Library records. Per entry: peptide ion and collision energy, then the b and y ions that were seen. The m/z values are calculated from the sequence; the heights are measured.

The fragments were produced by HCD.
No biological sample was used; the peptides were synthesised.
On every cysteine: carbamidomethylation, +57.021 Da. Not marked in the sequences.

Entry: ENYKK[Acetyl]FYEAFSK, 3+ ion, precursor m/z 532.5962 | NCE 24
147.113;7 y1,
234.145;14 y2,
244.093;5 b2,
372.682;23 y6 2+,
381.213;17 y3,
446.216;6 y7 2+,
452.250;57 y4,
531.269;6 y8 2+,
581.293;100 y5,
595.316;34 y9 2+,
676.848;54 y10 2+,
705.357;5 b5,
725.338;2 b11 2+,
733.869;16 y11 2+,
744.356;82 y6,
852.425;5 b6,
891.425;15 y7,
1015.488;1 b7,
1061.530;5 y8

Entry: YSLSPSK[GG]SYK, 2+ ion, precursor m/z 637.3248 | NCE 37
147.113;9 y1,
251.103;43 b2,
310.176;6 y2,
364.187;2 b3,
397.208;17 y3,
412.219;28 y6 2+,
451.219;4 b4,
455.735;5 y7 2+,
639.346;20 y4,
726.378;26 y5,
823.431;100 y6,
877.441;1 b7,
910.463;57 y7,
1023.547;16 y8,
1110.579;13 y9

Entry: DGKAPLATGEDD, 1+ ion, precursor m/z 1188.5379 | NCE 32
249.072;4 y2,
301.151;7 b3,
372.188;37 b4,
378.114;2 y3,
435.136;4 y4,
469.241;7 b5,
536.183;18 y5,
582.325;27 b6,
607.221;14 y6,
653.362;25 b7,
720.305;2 y7,
754.409;14 b8,
811.431;3 b9,
817.357;100 y8,
888.395;19 y9,
940.473;5 b10,
1016.490;3 y10,
1055.500;8 b11,
1073.511;8 y11

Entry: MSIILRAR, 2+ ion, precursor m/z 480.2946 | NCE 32
175.119;100 y1,
219.080;50 b2,
246.156;19 y2,
314.716;15 y5 2+,
332.164;34 b3,
371.258;36 y6 2+,
402.257;9 y3,
414.774;72 y7 2+,
445.248;7 b4,
515.341;34 y4,
628.425;45 y5,
714.433;24 b6,
741.509;16 y6,
785.470;18 b7,
828.541;31 y7

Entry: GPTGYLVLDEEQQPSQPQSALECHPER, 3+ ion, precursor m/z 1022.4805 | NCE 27
155.081;15 b2,
175.119;9 y1,
256.129;18 b3,
269.640;2 y4 2+,
313.151;38 b4,
349.656;2 y5 2+,
401.214;51 y3,
414.177;2 y6 2+,
470.719;7 y7 2+,
476.214;35 b5,
506.237;3 y8 2+,
538.273;20 y4,
549.753;5 y9 2+,
589.298;47 b6,
613.783;2 y10 2+,
662.309;100 y11 2+,
688.366;50 b7,
698.304;21 y5,
726.338;7 y12 2+,
769.854;5 y13 2+,
801.451;25 b8,
818.381;89 y14 2+,
827.346;19 y6,
882.410;11 y15 2+,
916.477;10 b9,
940.431;17 y7,
946.439;8 y16 2+,
1010.961;7 y17 2+,
1011.468;29 y8,
1045.520;7 b10,
1075.482;15 y18 2+,
1098.500;20 y9,
1132.995;27 y19 2+,
1174.563;8 b11,
1189.537;40 y20 2+,
1226.558;6 y10,
1239.072;32 y21 2+,
1295.614;24 y22 2+,
1302.621;11 b12,
1323.611;83 y11,
1377.145;4 y23 2+,
1405.656;8 y24 2+,
1430.680;23 b13,
1451.670;5 y12,
1456.180;5 y25 2+,
1538.702;4 y13,
1635.754;28 y14,
1742.823;5 b16

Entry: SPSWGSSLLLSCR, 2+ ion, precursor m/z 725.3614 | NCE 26
175.119;3 y1,
185.092;21 b2,
272.124;17 b3,
335.150;7 y2,
422.182;36 y3,
458.203;14 b4,
515.225;10 b5,
535.266;28 y4,
589.803;8 y10 2+,
602.257;5 b6,
633.319;11 y11 2+,
648.350;28 y5,
681.845;29 y12 2+,
689.289;3 b7,
761.434;13 y6,
802.373;6 b8,
848.466;24 y7,
915.457;9 b9,
935.498;28 y8,
992.519;100 y9,
1028.541;7 b10,
1178.599;26 y10,
1265.631;25 y11

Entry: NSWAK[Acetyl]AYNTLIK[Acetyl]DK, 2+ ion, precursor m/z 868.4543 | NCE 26
147.113;5 y1,
202.082;10 b2,
262.140;16 y2,
388.162;39 b3,
432.245;48 y3,
459.199;21 b4,
545.329;20 y4,
629.304;16 b5,
639.359;11 y10 2+,
658.413;10 y5,
674.877;4 y11 2+,
700.341;10 b6,
759.461;14 y6,
767.917;29 y12 2+,
811.433;3 y13 2+,
863.405;5 b7,
873.504;32 y7,
977.448;1 b8,
1036.567;69 y8,
1078.495;4 b9,
1107.604;100 y9,
1191.579;1 b10,
1277.710;62 y10,
1304.663;3 b11,
1348.747;57 y11,
1534.826;5 y12

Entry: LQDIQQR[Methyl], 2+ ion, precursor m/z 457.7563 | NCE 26
189.135;4 y1,
242.150;26 b2,
317.193;7 y2,
357.177;13 b3,
401.214;8 y6 2+,
445.252;15 y3,
470.261;1 b4,
558.336;14 y4,
673.363;100 y5,
801.421;11 y6

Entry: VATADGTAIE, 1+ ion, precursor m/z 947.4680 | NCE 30
171.113;40 b2,
261.145;37 y2,
272.160;47 b3,
343.198;67 b4,
458.225;65 b5,
515.246;56 b6,
616.294;44 b7,
687.331;100 b8

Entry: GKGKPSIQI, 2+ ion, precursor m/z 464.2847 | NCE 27
132.102;25 y1,
186.124;65 b2,
260.160;26 y2,
334.708;7 b7 2+,
343.216;38 y6 2+,
371.240;23 b4,
373.245;2 y3,
398.737;77 b8 2+,
435.774;6 y8 2+,
468.293;2 b5,
555.325;7 b6,
557.329;35 y5,
668.409;65 b7,
685.424;7 y6,
742.446;100 y7,
796.468;38 b8

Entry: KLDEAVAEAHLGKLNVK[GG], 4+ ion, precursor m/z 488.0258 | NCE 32
242.186;10 b2,
261.156;15 y1,
279.150;2 b5 2+,
357.213;14 b3,
358.227;5 y5 2+,
360.224;6 y2,
474.267;31 y3,
486.256;31 b4,
511.809;3 y8 2+,
532.772;24 b10 2+,
547.327;2 y9 2+,
557.293;100 b5,
589.314;9 b11 2+,
617.825;5 b12 2+,
647.367;11 y11 2+,
656.361;30 b6,
681.872;7 b13 2+,
696.902;4 y12 2+,
715.446;37 y5,
727.398;16 b7,
732.420;7 y13 2+,
738.414;3 b14 2+,
795.436;8 b15 2+,
796.941;2 y14 2+,
844.970;6 b16 2+,
856.441;17 b8,
885.552;3 y7,
927.478;25 b9,
1234.643;2 b12

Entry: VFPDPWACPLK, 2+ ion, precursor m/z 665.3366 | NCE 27
147.113;2 y1,
247.144;20 b2,
357.250;3 y3,
436.228;57 y7 2+,
493.742;5 y8 2+,
517.280;4 y4,
542.268;100 y9 2+,
588.317;5 y5,
615.802;13 y10 2+,
774.397;4 y6,
871.449;50 y7,
986.476;7 y8,
1083.529;40 y9

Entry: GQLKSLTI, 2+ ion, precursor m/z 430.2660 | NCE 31
132.102;100 y1,
186.087;98 b2,
233.150;55 y2,
299.171;23 b3,
427.266;6 b4,
514.298;16 b5,
561.361;35 y5,
627.382;25 b6,
674.445;46 y6,
728.430;15 b7

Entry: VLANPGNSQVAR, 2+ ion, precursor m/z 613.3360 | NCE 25
175.119;3 y1,
213.160;47 b2,
246.156;5 y2,
284.197;21 b3,
345.224;3 y3,
398.240;33 b4,
414.720;59 y8 2+,
471.741;27 y9 2+,
473.283;3 y4,
495.293;1 b5,
507.260;12 y10 2+,
560.315;7 y5,
563.802;8 y11 2+,
674.358;4 y6,
731.379;8 y7,
828.432;100 y8,
942.475;18 y9,
1013.512;27 y10